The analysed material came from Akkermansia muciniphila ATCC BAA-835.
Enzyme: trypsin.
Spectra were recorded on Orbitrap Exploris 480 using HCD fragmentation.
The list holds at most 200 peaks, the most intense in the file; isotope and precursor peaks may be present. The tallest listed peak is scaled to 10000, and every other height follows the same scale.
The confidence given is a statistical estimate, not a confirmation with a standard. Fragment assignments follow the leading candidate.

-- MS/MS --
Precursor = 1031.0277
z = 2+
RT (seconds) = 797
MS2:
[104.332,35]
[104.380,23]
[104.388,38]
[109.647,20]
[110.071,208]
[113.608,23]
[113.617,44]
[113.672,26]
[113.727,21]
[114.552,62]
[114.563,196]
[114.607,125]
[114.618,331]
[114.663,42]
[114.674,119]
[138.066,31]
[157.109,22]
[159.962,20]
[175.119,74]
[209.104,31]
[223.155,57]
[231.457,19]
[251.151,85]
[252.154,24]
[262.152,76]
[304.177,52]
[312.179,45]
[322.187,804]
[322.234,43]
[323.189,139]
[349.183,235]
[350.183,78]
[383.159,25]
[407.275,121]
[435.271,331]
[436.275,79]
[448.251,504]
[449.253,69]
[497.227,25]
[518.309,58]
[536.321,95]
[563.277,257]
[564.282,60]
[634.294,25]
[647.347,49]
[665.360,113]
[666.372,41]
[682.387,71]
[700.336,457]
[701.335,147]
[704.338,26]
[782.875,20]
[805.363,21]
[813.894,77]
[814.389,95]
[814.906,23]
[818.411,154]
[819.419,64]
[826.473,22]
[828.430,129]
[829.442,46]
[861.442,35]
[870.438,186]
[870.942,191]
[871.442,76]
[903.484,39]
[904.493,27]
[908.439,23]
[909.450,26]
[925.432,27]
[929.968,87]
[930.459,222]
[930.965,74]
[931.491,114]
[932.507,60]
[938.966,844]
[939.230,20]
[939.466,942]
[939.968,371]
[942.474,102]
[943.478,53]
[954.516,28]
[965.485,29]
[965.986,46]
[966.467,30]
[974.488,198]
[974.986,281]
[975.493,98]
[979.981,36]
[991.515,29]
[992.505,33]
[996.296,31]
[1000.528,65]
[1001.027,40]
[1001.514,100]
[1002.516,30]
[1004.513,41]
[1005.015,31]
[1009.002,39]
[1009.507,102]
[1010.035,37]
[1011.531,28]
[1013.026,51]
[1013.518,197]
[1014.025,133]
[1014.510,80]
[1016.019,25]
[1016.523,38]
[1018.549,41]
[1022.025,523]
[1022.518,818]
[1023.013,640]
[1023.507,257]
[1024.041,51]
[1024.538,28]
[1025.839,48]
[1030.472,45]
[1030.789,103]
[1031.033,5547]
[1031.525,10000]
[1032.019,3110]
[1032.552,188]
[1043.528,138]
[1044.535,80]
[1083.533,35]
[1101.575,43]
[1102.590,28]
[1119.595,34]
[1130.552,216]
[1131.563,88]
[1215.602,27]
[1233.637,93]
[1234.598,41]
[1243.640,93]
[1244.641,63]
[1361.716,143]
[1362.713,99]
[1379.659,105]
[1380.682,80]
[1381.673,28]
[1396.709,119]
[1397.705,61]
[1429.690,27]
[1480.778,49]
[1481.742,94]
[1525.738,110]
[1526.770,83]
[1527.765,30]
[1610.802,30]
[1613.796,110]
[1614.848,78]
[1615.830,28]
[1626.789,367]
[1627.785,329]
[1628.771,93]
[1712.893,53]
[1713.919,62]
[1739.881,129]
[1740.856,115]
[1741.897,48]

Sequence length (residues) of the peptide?
A total of 18 residues.

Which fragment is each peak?
175.119,y1
262.152,y2
349.183,y3
448.251,y4
563.277,y5
700.336,y6
828.430,y7
942.474,y8
1043.528,y9
1130.552,y10
1243.640,y11
1396.709,y12
1525.738,y13
1626.789,y14
813.894,y14^2
1739.881,y15
870.438,y15^2
938.966,y16^2
974.488,y17^2
322.187,b3
435.271,b4
536.321,b5
665.360,b6
818.411,b7
931.491,b8
1018.549,b9
1119.595,b10
1233.637,b11
1361.716,b12
1613.796,b14
1712.893,b15
157.109,y1-18
1379.659,y12-17
861.442,y15-18^2
929.968,y16-18^2
930.459,y16-17^2
965.485,y17-18^2
965.986,y17-17^2
304.177,b3-18
518.309,b5-18
647.347,b6-18
1000.528,b9-18
1101.575,b10-18
1215.602,b11-18
1480.778,b13-18
1481.742,b13-17
407.275,a4
1022.025,precursor-18^2
1022.518,precursor-17^2
1031.033,precursor^2
209.104,AH internal
223.155,HL-28 internal
251.151,HL internal
110.071,H immonium
252.154,HL internal isotope
323.189,b3 isotope
350.183,y3 isotope
436.275,b4 isotope
449.253,y4 isotope
564.282,y5 isotope
701.335,y6 isotope
814.389,y14^2 isotope
819.419,b7 isotope
870.942,y15^2 isotope
871.442,y15^2 2nd isotope
930.965,y16-17^2 isotope
939.466,y16^2 isotope
939.968,y16^2 2nd isotope
943.478,y8 isotope
974.986,y17^2 isotope
975.493,y17^2 2nd isotope
1023.013,precursor-17^2 isotope
1023.507,precursor-17^2 2nd isotope
1044.535,y9 isotope
1131.563,y10 isotope
1244.641,y11 isotope
1362.713,b12 isotope
1397.705,y12 isotope
1627.785,y14 isotope

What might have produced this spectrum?
IAHLTEH[+15.9949]LSTNKHDVSSR
P(correct): 90%

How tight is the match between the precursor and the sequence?
m/z calculated: 1031.0272. Resulting error: +0.5 ppm.

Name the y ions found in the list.
y1, y2, y3, y4, y5, y6, y7, y8, y9, y10, y11, y12, y13, y14, y15, y16 and y17.

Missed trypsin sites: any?
1 left uncut: after K12.